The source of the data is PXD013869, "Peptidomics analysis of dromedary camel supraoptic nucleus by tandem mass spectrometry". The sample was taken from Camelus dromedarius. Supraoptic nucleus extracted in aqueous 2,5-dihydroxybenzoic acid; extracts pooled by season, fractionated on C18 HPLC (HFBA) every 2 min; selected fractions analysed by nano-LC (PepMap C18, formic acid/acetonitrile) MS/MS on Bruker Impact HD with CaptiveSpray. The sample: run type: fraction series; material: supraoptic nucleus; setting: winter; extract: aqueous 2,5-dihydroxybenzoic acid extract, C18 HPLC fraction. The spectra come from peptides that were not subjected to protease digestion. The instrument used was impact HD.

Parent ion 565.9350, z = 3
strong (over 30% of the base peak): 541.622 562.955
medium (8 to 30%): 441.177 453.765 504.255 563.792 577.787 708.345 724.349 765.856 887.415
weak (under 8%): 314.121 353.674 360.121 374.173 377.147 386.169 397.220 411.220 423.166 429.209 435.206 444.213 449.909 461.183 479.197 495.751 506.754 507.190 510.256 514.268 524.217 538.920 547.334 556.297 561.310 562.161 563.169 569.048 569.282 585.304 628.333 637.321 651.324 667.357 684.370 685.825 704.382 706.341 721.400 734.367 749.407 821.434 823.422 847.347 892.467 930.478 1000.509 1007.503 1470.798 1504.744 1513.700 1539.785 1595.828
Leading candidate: AANEKAVHADFFNDF - confident, 99%
Molecular formula: C77H106N20O24; Monoisotopic mass: 1694.7689 Da; Precursor error: +8.4 ppm; Explained intensity: 23%; Bond coverage: 11 of 14; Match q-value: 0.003; Measured neutral mass: 1694.783 Da; Residues the ladder does not order: A1-E4
Fragment matches:
577.787,b11^2
504.255,b10^2
765.856,b14^2
708.345,b13^2
651.324,b12^2
684.370,b7
569.282,b11-NH3^2
1513.700,b14-NH3
821.434,b8
377.147,y3-H2O
892.467,b9
386.169,b4
1007.503,b10
667.357,b7-NH3
411.220,b8^2
585.304,b6
524.217,y4-H2O
514.268,b5